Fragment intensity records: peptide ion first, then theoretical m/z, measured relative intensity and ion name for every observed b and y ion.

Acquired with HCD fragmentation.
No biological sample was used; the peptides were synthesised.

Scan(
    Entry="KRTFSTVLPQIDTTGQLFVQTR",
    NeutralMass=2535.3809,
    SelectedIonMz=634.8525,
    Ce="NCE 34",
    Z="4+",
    peaks={
    175.119: (230, "y1"),
    252.150: (20, "y4++"),
    276.167: (110, "y2"),
    325.685: (40, "y5++"),
    361.203: (20, "b6++"),
    386.893: (20, "b10+++"),
    404.225: (360, "y3"),
    410.737: (90, "b7++"),
    467.279: (150, "b8++"),
    503.294: (689, "y4"),
    515.806: (40, "b9++"),
    579.835: (230, "b10++"),
    620.352: (40, "b5"),
    633.328: (30, "y11++"),
    636.377: (80, "b11++"),
    650.362: (999, "y5"),
    693.891: (130, "b12++"),
    721.399: (30, "b6"),
    744.414: (50, "b13++"),
    763.446: (410, "y6"),
    794.938: (30, "b14++"),
    802.426: (40, "y14++"),
    803.436: (30, "y21+++"),
    820.468: (190, "b7"),
    823.449: (60, "b15++"),
    887.478: (180, "b16++"),
    891.505: (90, "y7"),
    933.552: (440, "b8"),
    944.020: (30, "b17++"),
    948.526: (140, "y8"),
    1017.555: (20, "b18++"),
    1049.574: (50, "y9"),
    1150.621: (30, "y10"),
    1158.663: (30, "b10"),
    1265.648: (20, "y11")
}
)

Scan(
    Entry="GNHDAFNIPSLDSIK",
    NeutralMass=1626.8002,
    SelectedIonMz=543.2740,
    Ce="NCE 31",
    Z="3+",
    peaks={
    147.113: (60, "y1"),
    260.197: (40, "y2"),
    309.131: (20, "b3"),
    347.229: (80, "y3"),
    378.657: (40, "b7++"),
    380.216: (370, "y7++"),
    424.158: (60, "b4"),
    435.199: (20, "b8++"),
    462.256: (50, "y4"),
    495.195: (90, "b5"),
    567.314: (10, "y10++"),
    575.340: (60, "y5"),
    642.263: (110, "b6"),
    662.372: (190, "y6"),
    756.306: (509, "b7"),
    759.425: (999, "y7"),
    869.390: (70, "b8"),
    872.509: (20, "y8")
}
)

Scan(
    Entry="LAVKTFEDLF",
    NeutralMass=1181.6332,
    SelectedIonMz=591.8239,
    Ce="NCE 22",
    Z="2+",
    peaks={
    166.086: (929, "y1"),
    185.128: (240, "b2"),
    279.170: (180, "y2"),
    284.197: (70, "b3"),
    394.197: (30, "y3"),
    395.229: (20, "b7++"),
    412.292: (40, "b4"),
    452.742: (310, "b8++"),
    509.284: (340, "b9++"),
    513.340: (20, "b5"),
    523.240: (30, "y4"),
    660.408: (30, "b6"),
    771.356: (20, "y6"),
    789.451: (100, "b7"),
    899.451: (90, "y7"),
    904.477: (999, "b8"),
    998.519: (210, "y8"),
    1017.562: (909, "b9"),
    1069.556: (60, "y9")
}
)

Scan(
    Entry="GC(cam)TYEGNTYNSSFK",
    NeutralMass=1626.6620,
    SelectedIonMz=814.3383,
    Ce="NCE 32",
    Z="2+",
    peaks={
    147.113: (100, "y1"),
    218.059: (400, "b2"),
    294.181: (140, "y2"),
    319.107: (260, "b3"),
    381.213: (160, "y3"),
    468.245: (270, "y4"),
    482.170: (20, "b4"),
    582.288: (340, "y5"),
    611.213: (20, "b5"),
    655.288: (20, "y11++"),
    745.352: (250, "y6"),
    846.399: (270, "y7"),
    960.442: (170, "y8"),
    1017.464: (999, "y9"),
    1146.506: (689, "y10"),
    1309.570: (360, "y11"),
    1410.617: (230, "y12")
}
)

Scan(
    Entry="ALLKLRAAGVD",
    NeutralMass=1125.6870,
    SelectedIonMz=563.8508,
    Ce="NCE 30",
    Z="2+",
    peaks={
    134.045: (450, "y1"),
    185.128: (719, "b2"),
    233.113: (90, "y2"),
    298.213: (190, "b3"),
    415.248: (340, "y8++"),
    419.287: (250, "b8++"),
    447.798: (230, "b9++"),
    471.790: (999, "y9++"),
    497.332: (559, "b10++"),
    528.332: (250, "y10++"),
    539.392: (90, "b5"),
    588.310: (340, "y6"),
    701.394: (929, "y7"),
    829.489: (869, "y8"),
    837.567: (80, "b8"),
    894.588: (170, "b9"),
    942.573: (699, "y9"),
    993.657: (70, "b10")
}
)

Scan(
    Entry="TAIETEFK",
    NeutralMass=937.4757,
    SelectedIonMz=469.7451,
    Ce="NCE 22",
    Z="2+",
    peaks={
    147.113: (20, "y1"),
    173.092: (529, "b2"),
    286.176: (70, "b3"),
    294.181: (70, "y2"),
    383.703: (300, "y6++"),
    415.219: (20, "b4"),
    419.221: (20, "y7++"),
    423.224: (20, "y3"),
    524.271: (130, "y4"),
    653.314: (420, "y5"),
    766.398: (999, "y6"),
    837.435: (110, "y7")
}
)

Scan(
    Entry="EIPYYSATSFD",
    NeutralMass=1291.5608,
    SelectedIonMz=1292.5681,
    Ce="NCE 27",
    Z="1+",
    peaks={
    243.134: (70, "b2"),
    281.113: (80, "y2"),
    340.187: (70, "b3"),
    368.145: (50, "y3"),
    469.193: (70, "y4"),
    503.250: (80, "b4"),
    540.230: (40, "y5"),
    627.262: (90, "y6"),
    666.313: (190, "b5"),
    753.345: (100, "b6"),
    790.325: (160, "y7"),
    824.383: (130, "b7"),
    925.430: (140, "b8"),
    1012.462: (70, "b9"),
    1050.442: (999, "y9"),
    1159.531: (30, "b10")
}
)

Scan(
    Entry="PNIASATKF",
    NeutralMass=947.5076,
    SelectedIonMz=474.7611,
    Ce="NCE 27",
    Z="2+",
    peaks={
    166.086: (559, "y1"),
    212.103: (999, "b2"),
    294.181: (220, "y2"),
    325.187: (410, "b3"),
    392.222: (30, "b8++"),
    395.229: (140, "y3"),
    396.224: (160, "b4"),
    426.235: (60, "y8++"),
    483.256: (70, "b5"),
    553.298: (470, "y5"),
    554.293: (180, "b6"),
    624.335: (659, "y6"),
    655.341: (140, "b7"),
    737.419: (500, "y7"),
    783.436: (100, "b8"),
    851.462: (480, "y8")
}
)

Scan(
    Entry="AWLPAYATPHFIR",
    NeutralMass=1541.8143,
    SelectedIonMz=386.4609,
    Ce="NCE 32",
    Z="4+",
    peaks={
    175.119: (240, "y1"),
    258.124: (999, "b2"),
    286.669: (280, "y4++"),
    288.203: (100, "y2"),
    335.195: (360, "y5++"),
    371.208: (370, "b3"),
    385.719: (20, "y6++"),
    435.271: (569, "y3"),
    468.261: (140, "b4"),
    539.298: (40, "b5"),
    572.330: (619, "y4"),
    669.383: (370, "y5"),
    770.431: (30, "y6"),
    841.468: (20, "y7")
}
)